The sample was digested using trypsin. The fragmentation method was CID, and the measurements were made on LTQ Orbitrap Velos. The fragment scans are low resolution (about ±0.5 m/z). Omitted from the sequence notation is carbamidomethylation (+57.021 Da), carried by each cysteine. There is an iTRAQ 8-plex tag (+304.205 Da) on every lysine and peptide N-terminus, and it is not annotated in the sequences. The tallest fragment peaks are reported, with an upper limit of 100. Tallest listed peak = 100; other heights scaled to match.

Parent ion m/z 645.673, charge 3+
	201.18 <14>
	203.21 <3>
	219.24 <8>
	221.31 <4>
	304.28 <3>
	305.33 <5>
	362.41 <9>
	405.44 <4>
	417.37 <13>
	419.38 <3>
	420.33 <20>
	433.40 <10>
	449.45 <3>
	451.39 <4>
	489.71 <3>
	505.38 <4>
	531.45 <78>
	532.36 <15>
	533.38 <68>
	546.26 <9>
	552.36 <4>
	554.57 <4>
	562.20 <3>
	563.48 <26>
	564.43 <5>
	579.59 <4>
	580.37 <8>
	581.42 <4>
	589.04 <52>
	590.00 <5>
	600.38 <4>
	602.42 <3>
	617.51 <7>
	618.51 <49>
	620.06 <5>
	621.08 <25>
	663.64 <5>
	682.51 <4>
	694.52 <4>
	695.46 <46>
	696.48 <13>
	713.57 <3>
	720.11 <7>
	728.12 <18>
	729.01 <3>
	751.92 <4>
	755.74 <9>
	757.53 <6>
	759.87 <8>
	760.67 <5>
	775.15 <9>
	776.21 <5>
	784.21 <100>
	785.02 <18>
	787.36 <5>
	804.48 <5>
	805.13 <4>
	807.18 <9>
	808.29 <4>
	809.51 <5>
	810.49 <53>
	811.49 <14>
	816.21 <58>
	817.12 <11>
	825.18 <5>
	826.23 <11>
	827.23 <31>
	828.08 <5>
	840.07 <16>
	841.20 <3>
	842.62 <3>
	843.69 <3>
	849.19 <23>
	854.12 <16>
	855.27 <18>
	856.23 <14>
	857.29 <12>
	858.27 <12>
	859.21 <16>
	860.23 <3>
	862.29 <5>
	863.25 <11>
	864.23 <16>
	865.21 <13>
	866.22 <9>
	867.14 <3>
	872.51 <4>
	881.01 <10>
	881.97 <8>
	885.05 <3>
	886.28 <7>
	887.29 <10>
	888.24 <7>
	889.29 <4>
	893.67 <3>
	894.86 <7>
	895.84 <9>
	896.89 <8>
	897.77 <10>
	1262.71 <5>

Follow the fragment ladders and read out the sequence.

The 3+ precursor at m/z 645.673 corresponds to a neutral mass of 1933.997 Da.

y fragments, read from the C-terminus, starting with one water and one proton (19.018):
y2 304.28: +285.26 = a gap that may be E + R, or V + W (this step gives no order)
y3 417.37: +113.09 = L/I
y4 546.26: +128.89 = E
End of the y ladder to MH+: 1388.74 = an open gap

b ions read from the N-terminal end; the starting point is a proton (1.007):
b1 362.41: +361.40 = G with the terminal +304.21
b2 433.40: +70.99 = A
b3 580.37: +146.97 = F
b5 810.49: +230.12 = a gap that may be D + D, or E + T, or M + V (this step gives no order)

Given the precursor mass, the b ion at 810.49 and the y ion at 546.26 break bonds that are 579.26 apart: a gap that may be F + K(+304.21), or K(+304.21) + M(+15.99) (this step gives no order)

Sequence with mass gaps: GAF<230.12><579.26>EL<285.26>. Leu and Ile weigh the same, so both are written L.

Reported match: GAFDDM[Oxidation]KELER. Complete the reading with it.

Gap 230.12 -> DD (230.054)
Gap 579.26 -> M[Oxidation]K[iTRAQ8plex] (579.336)
Gap 285.26 -> ER (285.144)
Calculated mass 1934.003 Da; observed 1933.997 Da.

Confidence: firm, 99%
Labelled peaks:
y2	304.28
y3	417.37
y4	546.26
y6²⁺	563.48
y7²⁺	621.08
b1	362.41
b2	433.40
b3	580.37
b5	810.49
b8²⁺	759.87
b9²⁺	816.21
b10²⁺	881.01
a2	405.44
a3	552.36
b4 or b7²⁺	695.46
b3+i	581.42
b5+i	811.49